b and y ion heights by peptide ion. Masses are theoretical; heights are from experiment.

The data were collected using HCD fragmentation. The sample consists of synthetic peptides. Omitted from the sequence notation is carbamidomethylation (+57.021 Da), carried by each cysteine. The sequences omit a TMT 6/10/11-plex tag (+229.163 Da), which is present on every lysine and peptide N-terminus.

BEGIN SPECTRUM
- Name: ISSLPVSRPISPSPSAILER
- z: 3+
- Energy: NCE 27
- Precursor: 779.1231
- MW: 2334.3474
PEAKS
<175.119, 0.43> <y1>
<343.254, 0.34> <b1>
<430.286, 0.06> <b2>
<485.272, 0.03> <y9^2>
<517.318, 0.04> <b3>
<528.788, 0.04> <y10^2>
<535.332, 1.00> <b8^2>
<630.402, 0.25> <b4>
<633.856, 0.08> <y12^2>
<640.400, 0.04> <b10^2>
<683.916, 0.11> <b11^2>
<755.423, 0.07> <y14^2>
<775.959, 0.10> <b13^2>
<785.452, 0.05> <y7>
<826.524, 0.06> <b6>
<853.483, 0.24> <y16^2>
<868.001, 0.03> <b15^2>
<903.520, 0.11> <b16^2>
<910.025, 0.04> <y17^2>
<953.541, 0.05> <y18^2>
<960.062, 0.12> <b17^2>
<969.536, 0.09> <y9>
<997.057, 0.28> <y19^2>
<1016.604, 0.07> <b18^2>
<1056.568, 0.04> <y10>
<1081.125, 0.34> <b19^2>
<1169.652, 0.03> <y11>
<1266.705, 0.17> <y12>
END SPECTRUM

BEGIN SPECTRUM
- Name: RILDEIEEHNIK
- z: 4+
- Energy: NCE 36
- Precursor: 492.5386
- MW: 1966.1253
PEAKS
<193.639, 0.03> <b1^2>
<250.181, 0.01> <b2^2>
<306.723, 0.02> <b3^2>
<364.237, 0.38> <b4^2>
<370.734, 0.08> <y4^2>
<376.276, 0.72> <y1>
<386.271, 0.04> <b1>
<428.758, 0.30> <b5^2>
<435.256, 0.02> <y5^2>
<455.584, 0.24> <b9^3>
<485.300, 0.20> <b6^2>
<489.360, 0.41> <y2>
<493.598, 0.19> <b10^3>
<499.355, 0.05> <b2>
<499.777, 0.01> <y6^2>
<531.293, 0.01> <b11^3>
<549.821, 0.62> <b7^2>
<556.319, 0.02> <y7^2>
<603.403, 0.42> <y3>
<614.343, 1.00> <b8^2>
<620.840, 0.02> <y8^2>
<678.354, 0.02> <y9^2>
<682.872, 0.08> <b9^2>
<727.466, 0.05> <b4>
<739.894, 0.02> <b10^2>
<856.509, 0.06> <b5>
<969.593, 0.03> <b6>
<1098.636, 0.06> <b7>
<1227.678, 0.06> <b8>
END SPECTRUM

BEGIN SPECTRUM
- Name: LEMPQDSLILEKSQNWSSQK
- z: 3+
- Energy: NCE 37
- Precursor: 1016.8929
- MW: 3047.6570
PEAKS
<343.254, 0.35> <b1>
<376.276, 0.31> <y1>
<472.297, 1.00> <b2>
<504.334, 0.11> <y2>
<591.366, 0.20> <y3>
<603.337, 0.66> <b3>
<678.398, 0.25> <y4>
<700.390, 0.02> <b4>
<775.938, 0.20> <y9^2>
<828.449, 0.05> <b5>
<840.459, 0.08> <y10^2>
<864.478, 0.13> <y5>
<897.002, 0.10> <y11^2>
<928.534, 0.10> <b12^2>
<943.476, 0.28> <b6>
<953.544, 0.06> <y12^2>
<972.050, 0.04> <b13^2>
<978.521, 0.13> <y6>
<1030.508, 0.09> <b7>
<1036.079, 0.03> <b14^2>
<1053.602, 0.14> <y14^2>
<1093.101, 0.06> <b15^2>
<1106.579, 0.06> <y7>
<1111.115, 0.03> <y15^2>
<1143.592, 0.11> <b8>
<1186.140, 0.01> <b16^2>
<1193.611, 0.14> <y8>
<1223.671, 0.15> <y17^2>
<1229.656, 0.02> <b17^2>
<1256.676, 0.07> <b9>
<1289.191, 0.05> <y18^2>
<1353.712, 0.03> <y19^2>
<1369.760, 0.04> <b10>
<1498.802, 0.02> <b11>
<1550.869, 0.03> <y9>
<1792.996, 0.02> <y11>
END SPECTRUM

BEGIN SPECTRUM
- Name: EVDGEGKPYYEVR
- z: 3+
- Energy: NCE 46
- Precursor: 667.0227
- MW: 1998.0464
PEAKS
<175.119, 1.00> <y1>
<274.187, 0.88> <y2>
<359.213, 0.73> <b1>
<403.230, 0.04> <y3>
<458.281, 0.23> <b2>
<566.293, 0.08> <y4>
<573.308, 0.61> <b3>
<587.329, 0.29> <b7^2>
<620.848, 0.04> <y8^2>
<630.330, 0.18> <b4>
<635.856, 0.04> <b8^2>
<713.880, 0.04> <y10^2>
<717.387, 0.08> <b9^2>
<729.357, 0.03> <y5>
<759.372, 0.14> <b5>
<816.394, 0.15> <b6>
<826.409, 0.32> <y6>
END SPECTRUM